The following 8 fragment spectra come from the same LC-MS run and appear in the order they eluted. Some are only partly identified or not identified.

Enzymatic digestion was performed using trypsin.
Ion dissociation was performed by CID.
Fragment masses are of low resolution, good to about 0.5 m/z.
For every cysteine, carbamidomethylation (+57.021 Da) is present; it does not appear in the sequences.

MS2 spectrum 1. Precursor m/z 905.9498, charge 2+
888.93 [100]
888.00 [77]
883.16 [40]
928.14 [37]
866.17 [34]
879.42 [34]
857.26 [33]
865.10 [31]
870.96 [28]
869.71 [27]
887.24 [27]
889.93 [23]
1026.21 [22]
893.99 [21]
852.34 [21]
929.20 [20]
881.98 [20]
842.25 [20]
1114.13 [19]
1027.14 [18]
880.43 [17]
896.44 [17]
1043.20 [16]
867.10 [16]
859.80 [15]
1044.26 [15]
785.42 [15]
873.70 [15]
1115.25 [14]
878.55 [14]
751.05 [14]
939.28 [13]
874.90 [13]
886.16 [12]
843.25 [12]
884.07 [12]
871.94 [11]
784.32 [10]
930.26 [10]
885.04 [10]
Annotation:
m/z 928.14: y(9)
m/z 1043.20: y(10)
m/z 1114.13: y(11)
m/z 883.16: b(9)
m/z 751.05: b(8)-NH3
m/z 865.10: b(9)-H2O
m/z 884.07: b(9)+i
m/z 929.20: y(9)+i
m/z 1115.25: y(11)+i
Rank 1: IQGGNNLADGPVDDANIK (90%)
Molecular formula: C75H123N23O29
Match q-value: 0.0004
Order not fixed by the main ion series: I1-L7, G10-K18

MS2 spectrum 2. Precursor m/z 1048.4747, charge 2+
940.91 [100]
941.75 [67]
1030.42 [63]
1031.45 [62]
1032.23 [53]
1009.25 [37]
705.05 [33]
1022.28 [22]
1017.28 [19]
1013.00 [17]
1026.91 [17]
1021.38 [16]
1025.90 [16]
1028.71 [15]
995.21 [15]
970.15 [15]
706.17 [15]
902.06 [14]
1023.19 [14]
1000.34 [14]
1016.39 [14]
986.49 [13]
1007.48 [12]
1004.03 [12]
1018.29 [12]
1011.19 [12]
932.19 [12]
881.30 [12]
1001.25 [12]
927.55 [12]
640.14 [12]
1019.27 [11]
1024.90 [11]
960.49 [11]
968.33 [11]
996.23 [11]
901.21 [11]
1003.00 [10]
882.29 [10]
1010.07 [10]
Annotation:
m/z 1030.42: y(9)
m/z 940.91: y(16)^2
Rank 1: NTPDSYM[Oxidation]LQQFDNPANPK (60%)

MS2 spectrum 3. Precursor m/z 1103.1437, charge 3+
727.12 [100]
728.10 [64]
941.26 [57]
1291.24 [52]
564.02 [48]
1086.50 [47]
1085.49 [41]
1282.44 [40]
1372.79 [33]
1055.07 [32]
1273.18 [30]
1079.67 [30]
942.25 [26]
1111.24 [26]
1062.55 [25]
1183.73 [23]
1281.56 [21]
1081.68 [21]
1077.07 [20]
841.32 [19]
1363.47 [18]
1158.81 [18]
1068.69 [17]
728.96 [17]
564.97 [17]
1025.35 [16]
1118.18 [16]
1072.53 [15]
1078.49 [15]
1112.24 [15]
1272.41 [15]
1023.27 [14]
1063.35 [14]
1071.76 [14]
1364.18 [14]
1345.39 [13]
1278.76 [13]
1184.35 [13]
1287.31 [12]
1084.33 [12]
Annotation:
m/z 564.02: y(4)
m/z 727.12: y(5)
m/z 941.26: y(7)
m/z 1111.24: y(9)
m/z 1158.81: y(20)^2
m/z 1287.31: y(22)^2
m/z 1183.73: b(22)^2
m/z 1291.24: b(24)^2
m/z 1372.79: b(25)^2
m/z 1025.35: b(19)-H2O^2
m/z 1363.47: b(25)-H2O^2
m/z 564.97: y(4)+i
m/z 942.25: y(7)+i
m/z 1112.24: y(9)+i
Rank 1: ENSM[Oxidation]GSIQEDSKEGEGEDEEGLTIYPYER (60%)

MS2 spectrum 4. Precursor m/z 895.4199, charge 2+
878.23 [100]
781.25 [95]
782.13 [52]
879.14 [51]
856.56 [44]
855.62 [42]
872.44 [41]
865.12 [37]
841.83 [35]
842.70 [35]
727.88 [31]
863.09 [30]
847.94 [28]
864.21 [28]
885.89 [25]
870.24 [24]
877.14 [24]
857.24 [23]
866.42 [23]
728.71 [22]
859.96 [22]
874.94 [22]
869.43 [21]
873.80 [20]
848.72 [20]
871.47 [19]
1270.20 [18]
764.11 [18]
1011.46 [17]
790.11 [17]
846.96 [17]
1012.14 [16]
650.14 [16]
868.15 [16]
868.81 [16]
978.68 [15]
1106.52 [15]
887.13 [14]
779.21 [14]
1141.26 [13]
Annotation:
m/z 650.14: y(6)
m/z 764.11: y(7)
m/z 865.12: y(8)
Rank 1: YAITAEEFTNEM[Oxidation]VGAK (90%)
Molecular formula: C78H120N18O28S
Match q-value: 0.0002
Order not fixed by the main ion series: Y1-F8, E11-K16

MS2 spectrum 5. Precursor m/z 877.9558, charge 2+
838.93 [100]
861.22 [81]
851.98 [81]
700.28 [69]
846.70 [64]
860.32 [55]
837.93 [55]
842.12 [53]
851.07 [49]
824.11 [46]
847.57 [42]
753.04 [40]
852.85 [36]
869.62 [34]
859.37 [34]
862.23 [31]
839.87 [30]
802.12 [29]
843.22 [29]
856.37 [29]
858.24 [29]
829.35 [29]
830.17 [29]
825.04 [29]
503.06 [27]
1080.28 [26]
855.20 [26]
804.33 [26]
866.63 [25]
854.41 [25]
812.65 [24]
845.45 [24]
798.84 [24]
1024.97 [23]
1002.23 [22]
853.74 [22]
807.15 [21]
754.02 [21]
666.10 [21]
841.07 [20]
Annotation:
m/z 503.06: y(4)
m/z 666.10: y(5)
m/z 753.04: y(6)
m/z 824.11: y(7)
m/z 842.12: y(15)^2
m/z 1002.23: b(10)
m/z 807.15: y(7)-NH3
m/z 754.02: y(6)+i
m/z 825.04: y(7)+i
Rank 1: AM[Oxidation]LVTASQLASYDQIK (90%)
Molecular formula: C76H127N19O26S
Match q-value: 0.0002
Order not fixed by the main ion series: M2-L9, D13-K16

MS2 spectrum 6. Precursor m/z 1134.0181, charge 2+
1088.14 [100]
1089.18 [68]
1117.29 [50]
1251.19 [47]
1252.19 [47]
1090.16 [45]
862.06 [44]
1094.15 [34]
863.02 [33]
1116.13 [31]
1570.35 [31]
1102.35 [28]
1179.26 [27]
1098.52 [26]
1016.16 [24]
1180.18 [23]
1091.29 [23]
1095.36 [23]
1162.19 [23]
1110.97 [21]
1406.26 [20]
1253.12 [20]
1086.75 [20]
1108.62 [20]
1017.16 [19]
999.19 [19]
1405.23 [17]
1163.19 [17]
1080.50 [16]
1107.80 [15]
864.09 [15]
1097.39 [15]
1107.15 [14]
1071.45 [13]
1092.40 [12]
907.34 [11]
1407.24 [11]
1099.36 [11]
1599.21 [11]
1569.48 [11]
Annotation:
m/z 862.06: y(6)
m/z 1088.14: y(8)
m/z 1251.19: y(9)
m/z 1016.16: b(9)
m/z 1179.26: b(10)
m/z 1405.23: b(12)
m/z 999.19: b(9)-NH3
m/z 1162.19: b(10)-NH3
m/z 1017.16: b(9)+i
m/z 1089.18: y(8)+i
m/z 1163.19: b(10)-NH3+i
m/z 1180.18: b(10)+i
m/z 1252.19: y(9)+i
Rank 1: LNNIEVSM[Oxidation]VYPEPWCM[Oxidation]PR (60%)

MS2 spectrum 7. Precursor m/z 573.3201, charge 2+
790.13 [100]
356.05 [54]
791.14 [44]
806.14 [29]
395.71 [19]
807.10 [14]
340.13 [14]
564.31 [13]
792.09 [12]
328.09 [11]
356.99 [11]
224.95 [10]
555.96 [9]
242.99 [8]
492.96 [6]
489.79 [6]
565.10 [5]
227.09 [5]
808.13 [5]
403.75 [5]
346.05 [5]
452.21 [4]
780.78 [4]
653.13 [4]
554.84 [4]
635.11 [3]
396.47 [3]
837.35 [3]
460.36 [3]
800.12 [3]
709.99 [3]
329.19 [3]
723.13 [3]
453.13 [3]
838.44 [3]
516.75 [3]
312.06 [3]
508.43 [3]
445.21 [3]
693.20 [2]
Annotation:
m/z 790.13: y(8)
m/z 395.71: y(8)^2
m/z 452.21: y(9)^2
m/z 242.99: b(2)
m/z 356.05: b(3)
m/z 224.95: b(2)-H2O
m/z 328.09: a(3)
m/z 564.31: parent-H2O^2
m/z 356.99: b(3)+i
m/z 791.14: y(8)+i
Rank 1: NKLPGAEAAFK (99%)
Molecular formula: C52H84N14O15
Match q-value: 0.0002
Order not fixed by the main ion series: N1-K2, P4-K11

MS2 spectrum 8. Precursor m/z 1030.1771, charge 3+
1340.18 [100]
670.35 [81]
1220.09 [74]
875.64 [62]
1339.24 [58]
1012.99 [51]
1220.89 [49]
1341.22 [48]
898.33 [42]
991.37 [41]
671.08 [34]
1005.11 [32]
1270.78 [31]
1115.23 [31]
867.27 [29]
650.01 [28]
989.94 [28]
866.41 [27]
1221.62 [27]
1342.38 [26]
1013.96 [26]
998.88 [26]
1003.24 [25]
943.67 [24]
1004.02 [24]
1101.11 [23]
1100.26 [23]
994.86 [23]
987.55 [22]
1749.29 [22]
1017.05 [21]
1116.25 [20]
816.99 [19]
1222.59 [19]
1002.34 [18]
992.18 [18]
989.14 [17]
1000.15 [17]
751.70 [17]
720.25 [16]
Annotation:
m/z 1339.24: y(11)
m/z 670.35: y(11)^2
m/z 1115.23: y(20)^2
m/z 1220.09: y(22)^2
m/z 1270.78: y(23)^2
m/z 650.01: b(6)
m/z 875.64: b(17)^2
m/z 816.99: b(16)-H2O^2
m/z 866.41: b(17)-H2O^2
m/z 898.33: y(16)^2 or y(7)-NH3
Rank 1: GQDTFTPISSM[Oxidation]LPTSAVPDPDNLELWLK (60%)